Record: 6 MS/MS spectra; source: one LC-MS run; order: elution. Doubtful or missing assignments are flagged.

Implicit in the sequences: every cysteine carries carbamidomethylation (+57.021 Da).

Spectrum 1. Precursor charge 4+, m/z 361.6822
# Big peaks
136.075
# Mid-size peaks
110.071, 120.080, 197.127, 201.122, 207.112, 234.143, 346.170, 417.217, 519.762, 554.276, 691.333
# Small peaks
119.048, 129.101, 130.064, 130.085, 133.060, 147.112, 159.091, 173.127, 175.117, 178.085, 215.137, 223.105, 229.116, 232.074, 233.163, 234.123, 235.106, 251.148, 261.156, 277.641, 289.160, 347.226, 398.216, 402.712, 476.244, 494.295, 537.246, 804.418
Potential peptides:
- ELYSFLHHQNR (prob. 99%)
Molecular formula: C65H94N20O18 | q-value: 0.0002
Labelled peaks: 175.117 is y1 +R, 289.160 is y2 +N, 417.217 is y3 +Q, 554.276 is y4 +H, 277.641 is y4²⁺, 691.333 is y5 +H, 346.170 is y5²⁺, 804.418 is y6 +L, 402.712 is y6²⁺, 476.244 is y7²⁺ +F, 519.762 is y8²⁺ +S, 537.246 is y4-NH3, 215.137 is a2, 207.112 is SF-CO internal, 233.163 is FL-CO internal, 235.106 is SF internal, 251.148 is LH internal, 261.156 is FL internal, 398.216 is FLH internal, 110.071 is Imm-H, 120.080 is Imm-F, 136.075 is Imm-Y

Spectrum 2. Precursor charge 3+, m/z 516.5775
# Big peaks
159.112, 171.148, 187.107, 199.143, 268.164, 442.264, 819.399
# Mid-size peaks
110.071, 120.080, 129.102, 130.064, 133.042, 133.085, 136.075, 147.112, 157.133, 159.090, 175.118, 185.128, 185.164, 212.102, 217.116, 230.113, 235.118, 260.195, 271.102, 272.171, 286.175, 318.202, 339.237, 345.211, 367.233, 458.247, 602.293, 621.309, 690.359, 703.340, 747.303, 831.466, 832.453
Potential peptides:
- GATGGLCDLTCPPTK (prob. 90%)
Molecular formula: C63H106N18O23S2 | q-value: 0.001
Labelled peaks: 147.112 is y1 +K, 345.211 is y3 +PT, 442.264 is y4 +P, 602.293 is y5 +C, 703.340 is y6 +T, 230.113 is b3 +GAT, 129.102 is y1-H2O, 212.102 is b3-H2O, 133.042 is Imm-C(cam)

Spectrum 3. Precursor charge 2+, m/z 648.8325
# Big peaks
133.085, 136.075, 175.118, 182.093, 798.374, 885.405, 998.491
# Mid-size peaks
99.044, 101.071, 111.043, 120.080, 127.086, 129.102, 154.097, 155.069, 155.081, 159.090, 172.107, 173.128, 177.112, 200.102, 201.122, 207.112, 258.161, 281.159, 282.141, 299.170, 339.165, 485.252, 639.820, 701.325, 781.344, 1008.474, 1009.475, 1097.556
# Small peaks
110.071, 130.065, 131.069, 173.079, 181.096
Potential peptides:
- QAVRVSPCHSR (prob. 75%)
Labelled peaks: 175.118 is y1 +R, 998.491 is y8, 1097.556 is y9 +V, 200.102 is b2 +QA, 299.170 is b3 +V, 182.093 is b2-H2O, 281.159 is b3-H2O, 282.141 is b3-NH3, 101.071 is a1, 172.107 is a2, 639.820 is p-H2O²⁺, 110.071 is Imm-H

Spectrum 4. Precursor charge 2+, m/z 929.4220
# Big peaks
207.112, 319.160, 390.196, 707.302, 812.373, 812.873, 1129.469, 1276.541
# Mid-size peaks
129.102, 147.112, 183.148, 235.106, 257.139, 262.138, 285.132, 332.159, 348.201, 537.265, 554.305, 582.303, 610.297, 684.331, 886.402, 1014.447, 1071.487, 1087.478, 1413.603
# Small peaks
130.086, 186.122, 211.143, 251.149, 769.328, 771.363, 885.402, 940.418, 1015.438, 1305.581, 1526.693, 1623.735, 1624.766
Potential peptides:
- SFPLHFDENSFFAGDK (prob. 99%)
Molecular formula: C87H116N20O26 | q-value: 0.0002
Labelled peaks: 147.112 is y1 +K, 262.138 is y2 +D, 319.160 is y3 +G, 390.196 is y4 +A, 537.265 is y5 +F, 684.331 is y6 +F, 771.363 is y7 +S, 885.402 is y8 +N, 1014.447 is y9 +E, 1129.469 is y10 +D, 1276.541 is y11 +F, 1413.603 is y12 +H, 707.302 is y12²⁺, 1526.693 is y13 +L, 1623.735 is y14 +P, 812.373 is y14²⁺, 235.106 is b2 +SF, 332.159 is b3 +P, 582.303 is b5 +LH, 1087.478 is b9, 129.102 is y1-H2O, 130.086 is y1-NH3, 207.112 is a2, 554.305 is a5, 183.148 is PL-CO internal, 211.143 is PL internal, 251.149 is LH internal, 257.139 is HF-CO internal, 285.132 is HF internal, 348.201 is PLH internal, 610.297 is PLHFD internal, 812.873 is y14²⁺ isotope, 886.402 is y8 isotope

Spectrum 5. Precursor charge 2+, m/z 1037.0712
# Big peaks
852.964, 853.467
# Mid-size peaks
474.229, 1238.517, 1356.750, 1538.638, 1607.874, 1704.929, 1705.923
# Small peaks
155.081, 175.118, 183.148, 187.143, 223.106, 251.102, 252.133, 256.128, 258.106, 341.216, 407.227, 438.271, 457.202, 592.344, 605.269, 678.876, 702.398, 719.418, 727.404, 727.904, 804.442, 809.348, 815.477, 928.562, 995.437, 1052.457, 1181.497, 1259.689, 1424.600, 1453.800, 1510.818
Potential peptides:
- TGPLPPGPPPEIVIYQELR (prob. 90%)
Molecular formula: C97H153N23O27 | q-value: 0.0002
Labelled peaks: 175.118 is y1 +R, 1259.689 is y10, 1356.750 is y11 +P, 678.876 is y11²⁺, 1453.800 is y12 +P, 727.404 is y12²⁺, 1510.818 is y13 +G, 1607.874 is y14 +P, 804.442 is y14²⁺, 1704.929 is y15 +P, 852.964 is y15²⁺, 256.128 is b3 +TGP, 252.133 is PPG internal, 727.904 is y12²⁺ isotope, 853.467 is y15²⁺ isotope, 1705.923 is y15 isotope

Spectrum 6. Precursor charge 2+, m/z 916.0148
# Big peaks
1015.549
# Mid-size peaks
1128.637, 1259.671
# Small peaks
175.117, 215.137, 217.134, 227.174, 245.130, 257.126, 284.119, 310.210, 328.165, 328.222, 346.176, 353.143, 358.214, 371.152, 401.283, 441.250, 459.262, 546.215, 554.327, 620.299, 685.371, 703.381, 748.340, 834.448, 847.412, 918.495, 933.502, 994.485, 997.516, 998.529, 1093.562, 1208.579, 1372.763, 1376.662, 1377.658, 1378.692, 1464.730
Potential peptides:
- MLTLLMLPPTFGDLLR (prob. 99%)
Molecular formula: C85H143N19O21S2 | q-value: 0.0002
Labelled peaks: 175.117 is y1 +R, 401.283 is y3 +LL, 918.495 is y8, 1015.549 is y9 +P, 1128.637 is y10 +L, 1259.671 is y11 +M, 1372.763 is y12 +L, 245.130 is b2 +ML, 346.176 is b3 +T, 459.262 is b4 +L, 703.381 is b6 +LM, 998.529 is y9-NH3, 328.165 is b3-H2O, 441.250 is b4-H2O, 554.327 is b5-H2O, 685.371 is b6-H2O, 217.134 is a2, 215.137 is LT internal, 227.174 is LL internal, 310.210 is LTL-H2O internal, 328.222 is LTL internal, 358.214 is LLM internal

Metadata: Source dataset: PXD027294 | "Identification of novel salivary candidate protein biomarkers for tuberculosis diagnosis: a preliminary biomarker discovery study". Organism of origin: Homo sapiens. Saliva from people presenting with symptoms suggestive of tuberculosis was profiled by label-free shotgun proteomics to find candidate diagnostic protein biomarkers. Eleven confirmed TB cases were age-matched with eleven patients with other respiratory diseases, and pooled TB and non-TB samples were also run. Sample conditions: material: saliva. The proteins had been digested by trypsin. MS instrument: Q Exactive | fragmentation: HCD.